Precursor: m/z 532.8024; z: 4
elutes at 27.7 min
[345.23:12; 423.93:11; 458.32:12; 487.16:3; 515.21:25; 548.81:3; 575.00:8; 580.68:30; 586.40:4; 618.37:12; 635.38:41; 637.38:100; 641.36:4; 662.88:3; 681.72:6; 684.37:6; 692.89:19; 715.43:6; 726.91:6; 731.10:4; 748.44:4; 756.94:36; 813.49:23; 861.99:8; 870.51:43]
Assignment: SMGINLKDARVEVEKIIGR
P(correct): 0.99
PTMs: none
Calculated mass: 2127.1834 Da
Error: -1.4 ppm
Cleavages seen: 10 of 18
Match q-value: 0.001
Precursor neutral mass: 2127.180 Da
Order not fixed by the main ion series: S1-M2, A9-E14, I17-R19
Labelled peaks:
  345.23 y(3)
  423.93 y(11)³⁺
  458.32 y(4)
  580.68 y(15)³⁺
  586.40 y(5)
  618.37 y(16)³⁺
  635.38 y(11)²⁺
  637.38 y(17)³⁺
  684.37 y(12)-NH3²⁺
  692.89 y(12)²⁺
  748.44 y(13)-NH3²⁺
  756.94 y(13)²⁺
  813.49 y(14)²⁺
  861.99 y(15)-NH3²⁺
  870.51 y(15)²⁺

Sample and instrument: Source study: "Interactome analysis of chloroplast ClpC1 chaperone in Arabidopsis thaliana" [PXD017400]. The biological source of the sample is Arabidopsis thaliana. Conditions of this sample: material: rosette leaf, StrepTactin affinity eluate. Cleavage enzyme: trypsin. Instrument used: Q Exactive.